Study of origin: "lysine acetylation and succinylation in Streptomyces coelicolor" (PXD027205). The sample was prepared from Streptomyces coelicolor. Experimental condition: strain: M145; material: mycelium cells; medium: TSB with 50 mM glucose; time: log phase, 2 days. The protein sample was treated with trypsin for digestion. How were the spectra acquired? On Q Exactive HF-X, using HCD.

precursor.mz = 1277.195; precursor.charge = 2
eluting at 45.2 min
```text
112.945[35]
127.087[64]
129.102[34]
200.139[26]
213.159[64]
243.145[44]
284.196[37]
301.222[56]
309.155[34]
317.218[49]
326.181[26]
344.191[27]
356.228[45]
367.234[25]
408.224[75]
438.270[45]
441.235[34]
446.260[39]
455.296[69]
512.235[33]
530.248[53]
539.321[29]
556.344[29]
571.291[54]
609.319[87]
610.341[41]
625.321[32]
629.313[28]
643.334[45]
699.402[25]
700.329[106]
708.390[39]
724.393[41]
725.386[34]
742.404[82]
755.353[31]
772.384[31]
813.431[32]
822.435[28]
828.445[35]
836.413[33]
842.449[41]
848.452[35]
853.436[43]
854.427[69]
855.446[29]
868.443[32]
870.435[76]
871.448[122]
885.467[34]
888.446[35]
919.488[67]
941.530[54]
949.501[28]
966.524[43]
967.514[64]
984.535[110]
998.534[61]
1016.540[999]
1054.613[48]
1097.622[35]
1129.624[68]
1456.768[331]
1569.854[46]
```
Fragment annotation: y1-H2O at 129.102, b2 at 213.159, int(AK[Carbamyl]) at 243.145, b3 at 284.196, int(PPN) at 309.155, y3 at 317.218, int(AK[Carbamyl]T-H2O) at 326.181, int(AK[Carbamyl]T) at 344.191, int(LAK[Carbamyl]) at 356.228, int(PPNV) at 408.224, b4-NH3 at 438.270, int(LPTE) at 441.235, y4 at 446.260, b4 at 455.296, b5-NH3 at 539.321, b5 at 556.344, y5 at 609.319, int(PPNVYE) at 700.329, y6 at 708.390, b7-H2O at 724.393, b7-NH3 at 725.386, b7 at 742.404, y7 at 822.435, b8-H2O at 853.436, b8-NH3 at 854.427, b8 at 871.448, y8 at 919.488, b9-H2O at 966.524, b9-NH3 at 967.514, b9 at 984.535, y9-H2O at 998.534, y9 at 1016.540, b10 at 1097.622, y10 at 1129.624, y13 at 1456.768, y14 at 1569.854
Proposed peptide: VLAK[Carbamyl]TADELLPTEIPPNVYEGLK
Conf.: 90%
Runners-up: none close
Modifications: carbamylation on K4
Calculated monoisotopic mass: 2552.3738 Da
Matched intensity: 74%
Cleavages seen: 16 of 22
Protein: ferredoxin--NADP(+) reductase (SCO0681, Q9RK35)
Species: Streptomyces coelicolor